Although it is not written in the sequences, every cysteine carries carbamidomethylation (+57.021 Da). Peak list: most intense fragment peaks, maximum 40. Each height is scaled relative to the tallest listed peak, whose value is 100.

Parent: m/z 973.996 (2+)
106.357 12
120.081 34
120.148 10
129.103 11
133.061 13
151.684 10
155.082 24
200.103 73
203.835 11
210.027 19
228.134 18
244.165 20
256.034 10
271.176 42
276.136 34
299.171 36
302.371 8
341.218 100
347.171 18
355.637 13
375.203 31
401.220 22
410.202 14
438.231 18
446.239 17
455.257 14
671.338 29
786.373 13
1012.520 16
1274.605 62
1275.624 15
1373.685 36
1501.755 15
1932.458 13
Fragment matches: {"y2": 244.165, "y3": 341.218, "y4": 455.257, "y6": 671.338, "y7": 786.373, "y9": 1012.520, "y11": 1274.605, "y12": 1373.685, "y13": 1501.755, "b3": 200.103, "b4": 299.171, "b5": 446.239, "y1-H2O": 129.103, "y4-NH3": 438.231, "a4": 271.176, "internal-QV": 228.134, "internal-FQ": 276.136, "internal-VFQ": 375.203, "Imm-F": 120.081}
Peptide: AGAVFQVFDLLDSENPPK
Estimated confidence: 0.99
Molecular formula: C89H135N21O28; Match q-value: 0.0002; Measured neutral mass: 1945.977 Da

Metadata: Proteins were proteolysed with trypsin. MS instrument: Orbitrap Fusion. These are deconvoluted peaks, so an ion of higher charge, the precursor included, can appear at its 1+ m/z.